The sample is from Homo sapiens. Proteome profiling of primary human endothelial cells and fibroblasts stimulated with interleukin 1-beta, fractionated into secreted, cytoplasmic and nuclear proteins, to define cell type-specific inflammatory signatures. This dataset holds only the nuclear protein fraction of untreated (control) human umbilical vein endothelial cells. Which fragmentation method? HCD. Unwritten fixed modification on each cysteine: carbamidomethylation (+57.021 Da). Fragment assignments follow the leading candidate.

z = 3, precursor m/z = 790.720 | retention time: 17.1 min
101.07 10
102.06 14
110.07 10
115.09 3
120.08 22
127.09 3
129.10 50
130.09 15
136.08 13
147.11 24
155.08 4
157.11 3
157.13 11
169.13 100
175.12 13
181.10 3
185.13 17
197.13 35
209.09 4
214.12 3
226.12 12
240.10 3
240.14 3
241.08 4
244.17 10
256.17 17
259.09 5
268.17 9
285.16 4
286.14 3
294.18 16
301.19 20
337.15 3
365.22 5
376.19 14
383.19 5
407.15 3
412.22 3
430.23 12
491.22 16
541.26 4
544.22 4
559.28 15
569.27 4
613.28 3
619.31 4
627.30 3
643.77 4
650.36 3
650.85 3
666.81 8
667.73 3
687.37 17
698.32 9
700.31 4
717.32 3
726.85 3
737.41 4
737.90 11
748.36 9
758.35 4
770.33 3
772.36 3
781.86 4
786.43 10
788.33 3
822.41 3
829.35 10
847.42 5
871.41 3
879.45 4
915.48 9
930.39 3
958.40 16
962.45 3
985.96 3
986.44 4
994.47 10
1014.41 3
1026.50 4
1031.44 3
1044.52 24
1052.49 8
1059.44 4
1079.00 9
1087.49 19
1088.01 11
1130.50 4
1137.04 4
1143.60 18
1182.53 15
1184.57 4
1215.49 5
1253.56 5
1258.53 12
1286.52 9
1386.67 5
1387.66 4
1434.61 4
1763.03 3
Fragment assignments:
102.06: imm(E)
127.09: GP-CO internal
129.10: y1-H2O+
130.09: y1-NH3+
147.11: y1+
155.08: GP internal
169.13: a2+
197.13: b2+
241.08: EE-H2O internal
244.17: y2+
259.09: EE internal
268.17: b3+
286.14: VAD internal
301.19: y3+
383.19: b4+
412.22: y4-H2O+
430.23: y4+
541.26: y5-H2O+
559.28: y5+
613.28: b6+
687.37: y6+
758.35: y13++
786.43: y7+
822.41: y14++
879.45: y15++
915.48: y8+
962.45: b17-NH3++
985.96: y17-NH3++
994.47: y17++
1026.50: y9-H2O+
1044.52: y9+
1079.00: y19-NH3++
1087.49: y19++
1137.04: y20++
1143.60: y10+
1386.67: y12+
Hits:
1. PVADTENKENEVEEVKEEGPK | 0.90
Molecular formula: C99H160N26O41 | Measured neutral mass: 2369.138 Da